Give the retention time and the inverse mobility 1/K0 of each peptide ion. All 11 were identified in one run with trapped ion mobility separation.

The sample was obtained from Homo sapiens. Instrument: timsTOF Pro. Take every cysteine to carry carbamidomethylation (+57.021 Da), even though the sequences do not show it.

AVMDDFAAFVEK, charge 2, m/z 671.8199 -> 1/K0 0.962, RT 77.7 min
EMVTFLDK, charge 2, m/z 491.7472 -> 1/K0 0.831, RT 52.9 min
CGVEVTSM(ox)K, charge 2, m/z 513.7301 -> 1/K0 0.850, RT 33.3 min
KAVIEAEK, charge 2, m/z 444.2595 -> 1/K0 0.811, RT 2.2 min
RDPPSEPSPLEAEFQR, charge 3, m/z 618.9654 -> 1/K0 0.814, RT 47.8 min
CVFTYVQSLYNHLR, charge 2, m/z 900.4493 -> 1/K0 1.168, RT 81.5 min
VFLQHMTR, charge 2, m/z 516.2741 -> 1/K0 0.877, RT 29.3 min
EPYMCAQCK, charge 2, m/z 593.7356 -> 1/K0 0.887, RT 24.2 min
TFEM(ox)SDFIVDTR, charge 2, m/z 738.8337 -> 1/K0 1.008, RT 58.1 min
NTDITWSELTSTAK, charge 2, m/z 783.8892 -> 1/K0 1.061, RT 61.7 min
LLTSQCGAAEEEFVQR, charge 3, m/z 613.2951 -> 1/K0 0.887, RT 51.3 min